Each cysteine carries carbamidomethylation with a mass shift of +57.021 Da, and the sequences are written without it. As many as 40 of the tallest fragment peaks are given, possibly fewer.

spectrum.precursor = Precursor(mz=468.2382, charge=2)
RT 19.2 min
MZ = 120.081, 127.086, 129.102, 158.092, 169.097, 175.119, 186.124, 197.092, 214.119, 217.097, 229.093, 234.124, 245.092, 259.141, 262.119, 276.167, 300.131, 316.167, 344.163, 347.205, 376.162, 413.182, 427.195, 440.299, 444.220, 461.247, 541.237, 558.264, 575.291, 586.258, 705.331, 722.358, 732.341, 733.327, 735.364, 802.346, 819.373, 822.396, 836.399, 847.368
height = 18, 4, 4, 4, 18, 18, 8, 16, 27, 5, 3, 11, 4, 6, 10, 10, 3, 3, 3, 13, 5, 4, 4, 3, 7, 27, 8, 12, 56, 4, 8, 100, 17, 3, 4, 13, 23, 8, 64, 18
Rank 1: VNFNNATR (99%)
Calculated mass: 934.4621 Da; Bonds covered: 7 of 7; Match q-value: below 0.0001; Protein: Gamma-butyrobetaine dioxygenase (Bbox1, Q924Y0); Protein positions: 289-296; Protein's organism: Mus musculus; Measured neutral mass: 934.462 Da; Stretches of unproven order: none
Annotated peaks:
175.12: y(1)+
276.17: y(2)+
347.21: y(3)+
461.25: y(4)+
575.29: y(5)+
722.36: y(6)+
836.40: y(7)+
214.12: b(2)+
158.09: y(1)-NH3+
259.14: y(2)-NH3+
444.22: y(4)-NH3+
558.26: y(5)-NH3+
705.33: y(6)-NH3+
819.37: y(7)-NH3+
197.09: b(2)-NH3+
344.16: b(3)-NH3+
186.12: a(2)+
229.09: internal NN
234.12: internal NF-CO
262.12: internal NF
300.13: internal NNA
376.16: internal NFN
120.08: immonium F

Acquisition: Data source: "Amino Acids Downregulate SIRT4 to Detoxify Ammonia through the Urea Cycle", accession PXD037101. The specimen is from Mus musculus. Protease used: trypsin. Spectra were recorded on Orbitrap Fusion Lumos using HCD fragmentation.